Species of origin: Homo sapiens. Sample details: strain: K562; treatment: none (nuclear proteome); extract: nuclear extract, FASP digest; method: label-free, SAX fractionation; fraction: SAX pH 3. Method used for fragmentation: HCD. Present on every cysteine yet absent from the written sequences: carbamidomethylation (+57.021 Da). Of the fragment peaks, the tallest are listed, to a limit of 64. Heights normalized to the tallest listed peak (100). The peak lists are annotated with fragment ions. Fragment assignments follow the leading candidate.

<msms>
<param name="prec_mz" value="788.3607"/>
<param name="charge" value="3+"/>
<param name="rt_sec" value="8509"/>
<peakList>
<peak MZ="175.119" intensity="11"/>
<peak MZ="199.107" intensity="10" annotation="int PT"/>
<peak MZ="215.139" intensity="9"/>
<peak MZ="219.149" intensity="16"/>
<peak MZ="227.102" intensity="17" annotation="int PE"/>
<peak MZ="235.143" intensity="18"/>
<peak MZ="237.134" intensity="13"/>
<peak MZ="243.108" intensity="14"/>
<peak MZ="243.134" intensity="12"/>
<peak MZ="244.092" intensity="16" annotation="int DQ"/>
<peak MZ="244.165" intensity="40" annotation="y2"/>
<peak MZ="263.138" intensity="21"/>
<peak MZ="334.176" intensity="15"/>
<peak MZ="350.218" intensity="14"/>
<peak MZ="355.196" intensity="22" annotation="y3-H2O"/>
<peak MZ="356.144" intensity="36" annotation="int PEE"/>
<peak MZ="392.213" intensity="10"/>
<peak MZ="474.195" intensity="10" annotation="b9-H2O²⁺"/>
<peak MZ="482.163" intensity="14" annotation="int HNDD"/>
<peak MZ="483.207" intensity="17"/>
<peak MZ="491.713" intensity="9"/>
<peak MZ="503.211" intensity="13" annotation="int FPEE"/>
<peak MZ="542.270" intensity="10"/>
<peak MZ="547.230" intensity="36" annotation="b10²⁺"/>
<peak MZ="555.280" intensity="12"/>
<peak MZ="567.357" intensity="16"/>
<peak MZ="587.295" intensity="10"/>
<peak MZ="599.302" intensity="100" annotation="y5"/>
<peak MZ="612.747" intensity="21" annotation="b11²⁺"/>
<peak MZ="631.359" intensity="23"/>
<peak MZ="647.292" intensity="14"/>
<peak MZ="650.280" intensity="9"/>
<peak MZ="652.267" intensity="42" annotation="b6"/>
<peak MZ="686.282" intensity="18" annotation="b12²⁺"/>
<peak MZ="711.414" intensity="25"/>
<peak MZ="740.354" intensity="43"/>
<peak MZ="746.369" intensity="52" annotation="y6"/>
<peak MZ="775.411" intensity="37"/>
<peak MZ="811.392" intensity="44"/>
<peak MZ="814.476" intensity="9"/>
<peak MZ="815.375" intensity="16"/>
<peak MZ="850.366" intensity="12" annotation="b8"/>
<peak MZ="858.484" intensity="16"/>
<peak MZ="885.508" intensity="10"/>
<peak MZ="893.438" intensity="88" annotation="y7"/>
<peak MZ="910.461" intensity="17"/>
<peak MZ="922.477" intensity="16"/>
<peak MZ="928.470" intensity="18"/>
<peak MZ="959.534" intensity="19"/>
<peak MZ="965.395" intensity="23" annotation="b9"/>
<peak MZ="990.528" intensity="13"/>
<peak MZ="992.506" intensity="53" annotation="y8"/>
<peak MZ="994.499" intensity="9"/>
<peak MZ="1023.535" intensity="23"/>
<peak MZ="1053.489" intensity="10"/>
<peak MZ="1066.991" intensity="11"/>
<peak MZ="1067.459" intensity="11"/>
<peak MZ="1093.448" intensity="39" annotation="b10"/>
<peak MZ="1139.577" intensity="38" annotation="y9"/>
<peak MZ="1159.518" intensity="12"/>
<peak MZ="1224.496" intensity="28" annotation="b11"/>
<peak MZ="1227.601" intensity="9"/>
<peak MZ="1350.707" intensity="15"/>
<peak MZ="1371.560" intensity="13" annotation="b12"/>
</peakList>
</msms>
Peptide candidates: {"VAHNDDPTDQMFVFFPEEPK": "99%"}
Chemical formula: C107H151N25O34S; Calculated mass: 2362.0576 Da; Mass error: +1.1 ppm; Protein match: DNA-directed RNA polymerases I, II, and III subunit RPABC1 (POLR2E, P19388); Organism: Homo sapiens; Precursor neutral mass: 2362.060 Da; Residues the ladder does not order: V1-D6, P7-T8, P16-E18, P19-K20